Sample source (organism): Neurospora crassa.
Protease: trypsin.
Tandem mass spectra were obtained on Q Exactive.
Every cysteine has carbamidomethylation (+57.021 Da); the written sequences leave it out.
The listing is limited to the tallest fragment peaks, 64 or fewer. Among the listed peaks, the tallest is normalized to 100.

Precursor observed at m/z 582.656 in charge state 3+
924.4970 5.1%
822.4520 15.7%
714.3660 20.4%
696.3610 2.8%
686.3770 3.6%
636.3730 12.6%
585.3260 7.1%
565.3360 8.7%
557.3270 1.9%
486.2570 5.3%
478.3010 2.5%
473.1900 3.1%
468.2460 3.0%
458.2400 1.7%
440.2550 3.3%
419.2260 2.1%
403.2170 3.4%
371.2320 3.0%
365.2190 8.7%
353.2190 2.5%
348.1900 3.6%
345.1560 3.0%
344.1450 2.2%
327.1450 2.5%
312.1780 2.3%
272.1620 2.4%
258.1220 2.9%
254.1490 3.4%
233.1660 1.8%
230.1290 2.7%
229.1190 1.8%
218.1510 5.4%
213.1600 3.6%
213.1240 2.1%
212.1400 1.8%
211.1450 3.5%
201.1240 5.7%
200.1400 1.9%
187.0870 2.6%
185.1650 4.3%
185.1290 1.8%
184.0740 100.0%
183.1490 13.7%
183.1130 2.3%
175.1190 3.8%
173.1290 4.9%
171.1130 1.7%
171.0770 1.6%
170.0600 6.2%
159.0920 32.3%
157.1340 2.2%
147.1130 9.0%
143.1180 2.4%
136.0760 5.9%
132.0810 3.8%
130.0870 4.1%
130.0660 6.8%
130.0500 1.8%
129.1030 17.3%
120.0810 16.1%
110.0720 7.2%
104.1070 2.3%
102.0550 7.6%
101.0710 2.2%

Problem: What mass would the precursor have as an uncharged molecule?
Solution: It comes to 1744.946 Da, via (m/z − 1.00728) × 3.

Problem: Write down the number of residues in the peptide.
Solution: 15 residues long.

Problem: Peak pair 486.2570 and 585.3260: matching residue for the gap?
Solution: Peak-to-peak difference 99.0690; matches valine (V), residue mass 99.0684.

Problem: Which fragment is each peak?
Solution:
y1 +K	147.1130
y2 +A	218.1510
y3 +F	365.2190
y3++	183.1130
y4 +L	478.3010
y5 +S	565.3360
y6 +A	636.3730
y7 +W	822.4520
b3 +KIE	371.2320
b4 +D	486.2570
b5 +V	585.3260
b6 +E	714.3660
b8 +PI	924.4970
y1-H2O	129.1030
y1-NH3	130.0870
y2-H2O	200.1400
y2-NH3	201.1240
y3-NH3	348.1900
y7-NH3++	403.2170
b3-H2O	353.2190
b4-H2O	468.2460
b6-H2O	696.3610
a5	557.3270
a6	686.3770
internal PI-CO	183.1490
internal PI	211.1450
internal VE	229.1190
internal WA-CO	230.1290
internal ASL-H2O	254.1490
internal WA	258.1220
internal ASL	272.1620
internal WAS-H2O	327.1450
internal EDV	344.1450
internal WAS	345.1560
internal IWAS	458.2400
internal EDVE	473.1900
imm E	102.0550
imm F	120.0810
imm W	159.0920

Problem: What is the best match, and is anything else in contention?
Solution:
* KIEDVEPIWASLFAK [very high]

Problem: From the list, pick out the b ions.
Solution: b3, b4, b5, b6 and b8.

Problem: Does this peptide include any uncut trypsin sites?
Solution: Missed after K1; count 1.

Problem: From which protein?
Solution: Large ribosomal subunit protein P1 (NCU08960, Q7S796), residues 35 to 49.

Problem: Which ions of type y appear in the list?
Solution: y1, y2, y3, y4, y5, y6 and y7.